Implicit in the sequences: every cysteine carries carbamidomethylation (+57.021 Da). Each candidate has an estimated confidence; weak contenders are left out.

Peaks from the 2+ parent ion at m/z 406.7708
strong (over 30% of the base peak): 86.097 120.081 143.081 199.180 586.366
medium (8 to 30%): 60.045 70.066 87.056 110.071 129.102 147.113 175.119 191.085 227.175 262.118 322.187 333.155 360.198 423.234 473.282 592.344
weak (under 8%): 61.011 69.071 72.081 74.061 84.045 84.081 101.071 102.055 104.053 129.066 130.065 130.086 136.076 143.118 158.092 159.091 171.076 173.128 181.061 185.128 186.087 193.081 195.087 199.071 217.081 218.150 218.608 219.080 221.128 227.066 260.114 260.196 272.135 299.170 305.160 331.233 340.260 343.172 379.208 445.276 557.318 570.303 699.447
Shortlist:
1. LIILANR [very strong]
Modifications: none
Theoretical neutral mass: 811.5280 Da
Precursor mass error: -1.1 ppm
Share of listed intensity explained: 44%
Cleavages seen: 5 of 6
Neutral mass: 811.527 Da
Order not fixed by the main ion series: A5-N6
What each peak is:
86.097 L/I immonium
199.180 a2
586.366 y5
227.175 b2
473.282 y4
175.119 y1
360.198 y3
87.056 N immonium
186.087 internal AN
343.172 y3-NH3
158.092 y1-NH3
272.135 y2-NH3
340.260 b3
299.170 internal LAN
185.128 internal LA
699.447 y6

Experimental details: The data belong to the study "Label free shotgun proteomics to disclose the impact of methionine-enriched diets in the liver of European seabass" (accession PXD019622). The analysed material came from Dicentrarchus labrax. The digestion used trypsin. Instrument: Q Exactive.